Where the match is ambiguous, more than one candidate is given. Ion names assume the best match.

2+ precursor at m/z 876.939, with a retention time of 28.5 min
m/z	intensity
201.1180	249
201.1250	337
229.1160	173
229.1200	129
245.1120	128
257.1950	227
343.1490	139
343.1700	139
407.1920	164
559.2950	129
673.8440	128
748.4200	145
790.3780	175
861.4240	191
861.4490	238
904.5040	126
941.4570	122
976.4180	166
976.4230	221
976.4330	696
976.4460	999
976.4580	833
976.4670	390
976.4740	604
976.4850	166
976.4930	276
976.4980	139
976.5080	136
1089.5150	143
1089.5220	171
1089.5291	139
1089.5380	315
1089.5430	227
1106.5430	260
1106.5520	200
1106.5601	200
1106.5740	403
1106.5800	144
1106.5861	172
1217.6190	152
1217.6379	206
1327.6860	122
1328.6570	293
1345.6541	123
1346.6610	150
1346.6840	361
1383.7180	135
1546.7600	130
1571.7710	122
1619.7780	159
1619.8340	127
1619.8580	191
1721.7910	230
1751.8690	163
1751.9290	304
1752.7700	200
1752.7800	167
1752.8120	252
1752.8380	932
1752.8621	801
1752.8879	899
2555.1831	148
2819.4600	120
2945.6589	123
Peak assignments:
| m/z | ion |
|---|---|
| 201.1250 | a2+ |
| 229.1200 | b2+ |
| 343.1700 | b3+ |
| 407.1920 | y4+ |
| 673.8440 | b11++ |
| 790.3780 | b6+ |
| 861.4240 | b7+ |
| 976.4460 | b8+ |
| 1089.5291 | b9+ |
| 1217.6190 | b10+ |
| 1328.6570 | b11-H2O+ |
| 1346.6610 | b11+ |
| 1619.8340 | y14-H2O+ |
| 1752.8621 | p+ |
Proposed peptide: DLNQYRADIKEMGLS [very high, 99%]
Molecular formula: C74H121N21O26S
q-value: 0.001
Organism: Homo sapiens
Precursor neutral mass: 1751.863 Da
Order not fixed by the main ion series: D1-L2, Q4-R6, M12-S15

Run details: The sample under study is from Homo sapiens. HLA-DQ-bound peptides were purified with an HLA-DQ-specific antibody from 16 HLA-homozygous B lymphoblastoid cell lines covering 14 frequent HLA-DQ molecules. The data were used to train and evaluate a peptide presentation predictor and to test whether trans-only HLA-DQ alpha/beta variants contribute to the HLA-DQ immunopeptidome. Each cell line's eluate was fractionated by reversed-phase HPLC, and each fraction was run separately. Recorded for this sample: run type: fraction series; strain: IHW09100; material: HLA-homozygous B lymphoblastoid cells; medium: RPMI with 15% fetal bovine serum and sodium pyruvate; extract: HLA-DQ-bound peptides (SPVL3 antibody affinity eluate); fraction: RP-HPLC fraction 22. No protease digestion was performed before the peptides were measured. Note that the instrument was TripleTOF 5600.